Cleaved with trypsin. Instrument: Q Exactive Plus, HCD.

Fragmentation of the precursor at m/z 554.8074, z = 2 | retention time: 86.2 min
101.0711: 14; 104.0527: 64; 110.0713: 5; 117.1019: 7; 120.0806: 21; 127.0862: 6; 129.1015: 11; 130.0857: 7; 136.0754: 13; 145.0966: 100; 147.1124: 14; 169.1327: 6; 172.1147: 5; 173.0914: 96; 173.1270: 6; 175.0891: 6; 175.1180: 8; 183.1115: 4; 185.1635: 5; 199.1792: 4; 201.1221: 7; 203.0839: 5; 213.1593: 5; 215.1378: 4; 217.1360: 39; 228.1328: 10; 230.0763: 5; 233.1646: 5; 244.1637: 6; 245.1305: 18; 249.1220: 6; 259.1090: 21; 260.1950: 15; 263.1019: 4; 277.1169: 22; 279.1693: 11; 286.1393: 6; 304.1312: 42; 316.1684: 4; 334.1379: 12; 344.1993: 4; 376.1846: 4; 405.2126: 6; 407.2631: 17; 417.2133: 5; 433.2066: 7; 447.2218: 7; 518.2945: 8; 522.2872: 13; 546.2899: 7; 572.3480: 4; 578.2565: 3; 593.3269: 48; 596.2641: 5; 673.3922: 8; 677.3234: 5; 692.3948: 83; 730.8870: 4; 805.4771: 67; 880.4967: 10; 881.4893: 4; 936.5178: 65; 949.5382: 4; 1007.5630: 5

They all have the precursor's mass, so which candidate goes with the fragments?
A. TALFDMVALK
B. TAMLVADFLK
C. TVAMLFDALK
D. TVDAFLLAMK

The answer is B, TAMLVADFLK.

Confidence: 0.99
Interpreted peaks:
ion	m/z
a2+	145.0966
b2+	173.0914
y6+	692.3948
y7+	805.4771
y8+	936.5178
immonium M	104.0527
y5+	593.3269
b3+	304.1312
internal ML-CO	217.1360
immonium F	120.0806
internal ML	245.1305
y3+	407.2631
y2+	260.1950
y1+	147.1124
y4+	522.2872
internal ADF	334.1379
y1-H2O+	129.1015
y1-NH3+	130.0857
precursor-NH3++	546.2899
internal ADFL	447.2218
internal VADF	433.2066
internal VAD	286.1393
internal AM-CO	175.0891
b4+	417.2133
y9+	1007.5630
internal AM	203.0839
internal LV	213.1593
internal LV-CO	185.1635
internal DFL	376.1846
internal MLV	344.1993
internal DF	263.1019
internal AML	316.1684